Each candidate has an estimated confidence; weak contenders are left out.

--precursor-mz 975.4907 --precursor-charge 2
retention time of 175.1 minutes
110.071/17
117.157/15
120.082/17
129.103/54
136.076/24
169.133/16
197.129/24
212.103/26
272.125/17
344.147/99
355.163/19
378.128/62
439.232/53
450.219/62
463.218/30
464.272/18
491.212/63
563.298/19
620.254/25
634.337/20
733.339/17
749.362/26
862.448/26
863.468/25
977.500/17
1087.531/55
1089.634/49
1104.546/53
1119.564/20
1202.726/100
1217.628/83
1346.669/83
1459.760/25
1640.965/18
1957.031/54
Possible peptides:
1) IDDFLELQNLDALSSEK, 99%
Calculated monoisotopic mass: 1948.9630 Da; Error: +2.0 ppm; Explained intensity: 60%; Observed mass: 1948.967 Da
Peak labels: 344.147 (b3) | 1217.628 (y11) | 1346.669 (y12) | 491.212 (b4) | 378.128 (internal DDF) | 450.219 (y4) | 1087.531 (y10-NH3) | 129.103 (y1-H2O) | 1104.546 (y10) | 463.218 (a4) | 862.448 (y8) | 749.362 (y7) | 1459.760 (y13) | 634.337 (y6) | 563.298 (y5) | 120.082 (Imm-F) | 733.339 (b6)

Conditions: Proteolysis was carried out with trypsin. Spectra were acquired on Q Exactive.